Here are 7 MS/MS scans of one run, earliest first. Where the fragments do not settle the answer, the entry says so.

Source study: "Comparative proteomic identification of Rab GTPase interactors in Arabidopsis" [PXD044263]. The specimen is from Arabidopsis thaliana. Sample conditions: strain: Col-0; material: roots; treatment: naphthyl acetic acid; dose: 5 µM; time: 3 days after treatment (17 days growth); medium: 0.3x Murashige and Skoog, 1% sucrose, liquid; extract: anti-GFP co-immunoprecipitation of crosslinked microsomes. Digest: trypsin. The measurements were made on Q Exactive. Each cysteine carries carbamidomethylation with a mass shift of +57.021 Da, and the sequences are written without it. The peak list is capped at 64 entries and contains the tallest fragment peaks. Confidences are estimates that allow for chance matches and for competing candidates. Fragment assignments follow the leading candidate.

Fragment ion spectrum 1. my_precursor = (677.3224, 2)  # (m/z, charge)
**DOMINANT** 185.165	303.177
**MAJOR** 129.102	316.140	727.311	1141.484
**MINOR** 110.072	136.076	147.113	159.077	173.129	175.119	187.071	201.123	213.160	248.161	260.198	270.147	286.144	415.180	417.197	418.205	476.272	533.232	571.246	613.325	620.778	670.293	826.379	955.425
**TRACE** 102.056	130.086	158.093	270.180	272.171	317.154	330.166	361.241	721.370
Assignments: {"175.119": "y1", "303.177": "y2", "418.205": "y3", "533.232": "y4", "670.293": "y5", "727.311": "y6", "826.379": "y7", "955.425": "y8", "1141.484": "y10", "571.246": "y10(2+)", "620.778": "y11(2+)", "213.160": "b2", "270.180": "b3", "158.093": "y1-NH3", "185.165": "a2", "159.077": "internal-GE-CO", "187.071": "internal-GE", "415.180": "internal-VGEE", "102.056": "immonium E", "110.072": "immonium H"}
What it could be:
1. IVGEEVGHDDQR (confidence 99%)
Precursor error: -1.3 ppm
Stretches of unproven order: none

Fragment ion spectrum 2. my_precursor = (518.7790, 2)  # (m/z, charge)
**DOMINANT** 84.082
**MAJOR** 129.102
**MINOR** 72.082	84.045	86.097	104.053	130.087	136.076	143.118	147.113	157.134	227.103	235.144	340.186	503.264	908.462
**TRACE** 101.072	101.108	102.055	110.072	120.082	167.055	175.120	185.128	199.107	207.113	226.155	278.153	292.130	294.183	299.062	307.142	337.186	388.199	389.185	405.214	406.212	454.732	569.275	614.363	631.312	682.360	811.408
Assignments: {"147.113": "y1", "278.153": "y2", "406.212": "y3", "569.275": "y4", "682.360": "y5", "811.408": "y6", "908.462": "y7", "454.732": "y7(2+)", "226.155": "b2", "129.102": "y1-H2O", "130.087": "y1-NH3", "388.199": "y3-H2O", "389.185": "y3-NH3", "337.186": "b3-H2O", "101.108": "a1", "340.186": "internal-PEI", "405.214": "internal-IYQ", "631.312": "internal-PEIYQ", "84.045": "immonium E-H2O", "84.082": "immonium K-NH3", "86.097": "immonium L/I", "101.072": "immonium Q", "102.055": "immonium E", "104.053": "immonium M", "136.076": "immonium Y"}
What it could be:
1. KPEIYQMK (confidence 99%)
Precursor error: +1.1 ppm
Stretches of unproven order: none

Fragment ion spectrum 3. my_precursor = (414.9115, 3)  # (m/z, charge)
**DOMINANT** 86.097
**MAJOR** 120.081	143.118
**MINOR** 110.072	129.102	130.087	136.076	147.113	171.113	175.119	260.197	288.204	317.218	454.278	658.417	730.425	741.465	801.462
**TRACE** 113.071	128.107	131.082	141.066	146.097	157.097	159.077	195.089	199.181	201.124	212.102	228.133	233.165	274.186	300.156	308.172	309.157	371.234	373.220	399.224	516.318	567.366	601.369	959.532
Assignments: {"147.113": "y1", "260.197": "y2", "317.218": "y3", "454.278": "y4", "567.366": "y5", "730.425": "y6", "801.462": "y7", "959.532": "y9", "171.113": "b2", "129.102": "y1-H2O", "130.087": "y1-NH3", "143.118": "a2", "131.082": "internal-GT-CO", "141.066": "internal-GT-H2O", "159.077": "internal-GT", "195.089": "internal-HG", "228.133": "internal-GLG", "308.172": "internal-IHG", "86.097": "immonium L/I", "110.072": "immonium H", "136.076": "immonium Y"}
What it could be:
1. LGLGTAYIHGLK (confidence 99%)
Precursor error: -0.4 ppm
Stretches of unproven order: L1-G2, G4-T5

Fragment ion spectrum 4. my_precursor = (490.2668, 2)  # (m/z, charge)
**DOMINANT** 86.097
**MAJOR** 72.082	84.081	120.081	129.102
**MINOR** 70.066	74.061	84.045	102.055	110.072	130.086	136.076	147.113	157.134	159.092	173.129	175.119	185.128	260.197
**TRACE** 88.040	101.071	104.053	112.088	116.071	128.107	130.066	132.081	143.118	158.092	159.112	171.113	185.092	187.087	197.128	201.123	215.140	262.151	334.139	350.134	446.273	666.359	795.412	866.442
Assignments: {"147.113": "y1", "260.197": "y2", "446.273": "y3", "666.359": "y5", "795.412": "y6", "866.442": "y7", "185.128": "b2", "129.102": "y1-H2O", "130.086": "y1-NH3", "157.134": "a2", "350.134": "internal-EGY", "84.045": "immonium E-H2O", "84.081": "immonium K-NH3", "86.097": "immonium L/I", "102.055": "immonium E", "136.076": "immonium Y", "159.092": "immonium W"}
What it could be:
1. LAEGYWLK (confidence 99%)
Precursor error: +1.6 ppm
Stretches of unproven order: G4-Y5

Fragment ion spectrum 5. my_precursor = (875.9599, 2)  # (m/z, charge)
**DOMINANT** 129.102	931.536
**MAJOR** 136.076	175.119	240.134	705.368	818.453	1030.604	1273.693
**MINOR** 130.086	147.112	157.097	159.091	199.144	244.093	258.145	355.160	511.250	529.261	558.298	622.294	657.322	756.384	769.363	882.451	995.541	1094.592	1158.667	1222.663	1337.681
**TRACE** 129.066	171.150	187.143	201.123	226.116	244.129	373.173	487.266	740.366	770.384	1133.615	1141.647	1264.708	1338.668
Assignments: {"175.119": "y1", "622.294": "y6", "769.363": "y7", "882.451": "y8", "995.541": "y9", "1094.592": "y10", "1222.663": "y11", "1337.681": "y12", "157.097": "b2", "529.261": "b5", "657.322": "b6", "756.384": "b7", "487.266": "y5-CH4SO", "558.298": "y6-CH4SO", "705.368": "y7-CH4SO", "818.453": "y8-CH4SO", "931.536": "y9-CH4SO", "1030.604": "y10-CH4SO", "1158.667": "y11-CH4SO", "1273.693": "y12-CH4SO", "511.250": "b5-H2O", "129.102": "a2", "258.145": "a3", "244.093": "internal-DQ", "244.129": "internal-KD", "355.160": "internal-EKD-H2O", "373.173": "internal-EKD"}
What it could be:
1. GVEKDQVLLFAAM[Oxidation]ASR (confidence 99%)
Precursor error: -1.8 ppm
Stretches of unproven order: G1-V2, E3-K4, A11-S15

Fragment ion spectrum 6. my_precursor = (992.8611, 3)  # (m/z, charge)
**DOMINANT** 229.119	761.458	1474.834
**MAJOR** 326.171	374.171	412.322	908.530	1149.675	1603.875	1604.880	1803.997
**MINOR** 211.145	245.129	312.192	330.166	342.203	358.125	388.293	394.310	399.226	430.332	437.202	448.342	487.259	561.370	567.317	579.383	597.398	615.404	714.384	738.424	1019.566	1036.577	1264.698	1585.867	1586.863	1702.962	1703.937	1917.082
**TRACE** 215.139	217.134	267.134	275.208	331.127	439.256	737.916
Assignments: {"275.208": "y2", "388.293": "y3", "761.458": "y6", "908.530": "y7", "1036.577": "y8", "1149.675": "y9", "1264.698": "y10", "1474.834": "y12", "737.916": "y12(2+)", "1603.875": "y13", "1702.962": "y14", "1803.997": "y15", "1917.082": "y16", "229.119": "b2", "342.203": "b3", "399.226": "b4", "1019.566": "y8-NH3", "1585.867": "y13-H2O", "1586.863": "y13-NH3", "211.145": "internal-PL", "215.139": "internal-LT", "217.134": "internal-FP-CO", "245.129": "internal-FP", "326.171": "internal-VEP", "330.166": "internal-SEL", "331.127": "internal-NSE", "374.171": "internal-PFE", "439.256": "internal-VEPL", "487.259": "internal-PFEL", "567.317": "internal-PLDLQ", "714.384": "internal-PLDLQF", "1604.880": "y13 13C"}
What it could be:
1. DLIGMSNSELLTVEPLDLQFPFELKK (confidence 50%)
2. DLIGMSNSELITVEPLDLQFPFELKK (confidence 50%)
Leucine and isoleucine cannot be told apart here.

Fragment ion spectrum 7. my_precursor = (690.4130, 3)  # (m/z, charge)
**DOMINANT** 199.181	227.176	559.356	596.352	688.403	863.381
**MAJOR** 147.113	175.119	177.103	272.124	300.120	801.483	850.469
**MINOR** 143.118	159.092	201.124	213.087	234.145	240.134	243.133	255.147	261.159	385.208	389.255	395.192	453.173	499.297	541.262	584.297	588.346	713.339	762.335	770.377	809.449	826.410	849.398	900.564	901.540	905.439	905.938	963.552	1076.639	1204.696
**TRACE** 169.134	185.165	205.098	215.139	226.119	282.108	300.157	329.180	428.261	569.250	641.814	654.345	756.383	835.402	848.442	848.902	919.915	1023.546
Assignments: {"147.113": "y1", "850.469": "y7", "963.552": "y8", "1076.639": "y9", "1204.696": "y10", "227.176": "b2", "199.181": "a2", "282.108": "internal-PDS-H2O", "300.120": "internal-PDS", "300.157": "internal-DLA", "329.180": "internal-SIQ", "541.262": "internal-PDSIQ", "654.345": "internal-PDSIQL"}
What it could be:
1. LIILPDSIQLLFDLAEKK (confidence 90%)
Precursor error: -0.6 ppm
Stretches of unproven order: I3-I8, F12-K17